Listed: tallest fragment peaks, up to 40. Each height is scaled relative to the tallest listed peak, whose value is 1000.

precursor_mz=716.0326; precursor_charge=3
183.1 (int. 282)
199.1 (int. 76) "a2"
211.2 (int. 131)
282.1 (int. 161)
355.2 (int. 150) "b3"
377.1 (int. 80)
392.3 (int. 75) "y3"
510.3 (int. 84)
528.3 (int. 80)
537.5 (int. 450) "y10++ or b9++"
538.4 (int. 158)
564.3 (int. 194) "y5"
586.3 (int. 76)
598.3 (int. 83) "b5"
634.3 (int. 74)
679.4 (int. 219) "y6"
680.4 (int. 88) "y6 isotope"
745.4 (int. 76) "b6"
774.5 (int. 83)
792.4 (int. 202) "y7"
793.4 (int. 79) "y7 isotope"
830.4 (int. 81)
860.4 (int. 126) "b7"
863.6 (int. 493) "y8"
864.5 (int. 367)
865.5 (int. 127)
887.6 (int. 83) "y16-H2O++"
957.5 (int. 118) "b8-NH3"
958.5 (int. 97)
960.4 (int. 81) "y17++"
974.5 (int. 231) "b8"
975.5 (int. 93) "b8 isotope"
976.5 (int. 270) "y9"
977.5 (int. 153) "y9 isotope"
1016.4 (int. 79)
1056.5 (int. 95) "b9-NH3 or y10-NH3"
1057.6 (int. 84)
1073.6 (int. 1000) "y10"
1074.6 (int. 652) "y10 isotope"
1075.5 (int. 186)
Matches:
- ILQENFDNVPIALDTANMK (50%)
- LLQENFDNVPIALDTANMK (50%)
I/L variants: identical fragment masses.
Measured neutral mass: 2145.076 Da

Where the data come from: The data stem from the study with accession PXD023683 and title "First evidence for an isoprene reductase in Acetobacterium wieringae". Sample conditions: organism: enrichment culture (Acetobacterium wieringae and Comamonas sp.); material: cells; medium: H2/bicarbonate minimal medium; treatment: no isoprene; time: 10 days. Digestion was done with trypsin. Acquisition details: instrument Orbitrap Fusion Lumos, fragmentation HCD. Low-resolution MS/MS; allow 0.5 m/z on fragment masses.